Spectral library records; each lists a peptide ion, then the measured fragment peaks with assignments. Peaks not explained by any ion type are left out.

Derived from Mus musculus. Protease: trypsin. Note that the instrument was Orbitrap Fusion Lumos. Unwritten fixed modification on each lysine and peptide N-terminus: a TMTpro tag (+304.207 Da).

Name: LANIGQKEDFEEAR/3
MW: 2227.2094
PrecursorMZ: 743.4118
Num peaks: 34
120.081 65 immonium F
158.092 93 y(1)-NH3
175.119 401 y(1)
229.130 59 y(2)-NH3
246.156 719 y(2)
305.214 253 whole tag
375.199 251 y(3)
390.304 219 a(1)
418.298 505 b(1)
489.336 220 b(2)
504.241 78 y(4)
603.378 496 b(3)
634.285 42 y(5)-NH3
651.309 999 y(5)
677.378 38 internal KED
688.468 51 a(4)
716.462 153 b(4)
749.310 37 y(6)-NH3
756.886 47 y(10)²⁺
766.336 234 y(6)
773.485 85 b(5)
895.378 129 y(7)
901.540 84 b(6)
905.964 70 y(13)²⁺
1327.679 60 y(8)
1333.844 43 b(7)
1462.886 47 b(8)
1512.758 153 y(10)
1577.909 112 b(9)
1739.883 39 y(12)
1740.891 75 y(12)+i
1810.915 47 y(13)
1854.022 42 b(11)
1983.049 65 b(12)
Estimated confidence: high, 99%

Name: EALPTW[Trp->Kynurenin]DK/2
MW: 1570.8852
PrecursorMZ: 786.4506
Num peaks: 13
305.214 824 whole tag
406.262 114 a(1)
434.256 552 b(1)
451.319 752 y(1)
477.299 150 a(2)
505.294 999 b(2)
566.346 191 y(2)
590.381 129 a(3)
618.378 709 b(3)
756.417 102 y(3)
777.929 127 precursor-NH3²⁺
954.520 864 y(5)
1121.584 235 b(7)
Estimated confidence: fairly high, 90%

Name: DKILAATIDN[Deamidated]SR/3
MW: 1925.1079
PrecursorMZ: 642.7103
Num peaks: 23
158.092 38 y(1)-NH3
175.119 103 y(1)
244.140 17 y(2)-H2O
245.124 44 y(2)-NH3
262.151 999 y(2)
305.214 135 whole tag
359.167 32 y(3)-H2O
377.178 215 y(3)
420.241 95 b(1)
475.178 18 y(4)-NH3
775.475 24 b(9)²⁺
848.407 26 y(8)
852.543 31 b(2)
937.631 32 a(3)
961.493 21 y(9)
965.626 72 b(3)
1078.709 54 b(4)
1149.748 54 b(5)
1220.784 50 b(6)
1303.814 19 b(7)-H2O
1321.831 36 b(7)
1506.876 18 y(11)
1664.968 50 b(10)
Estimated confidence: high, 99%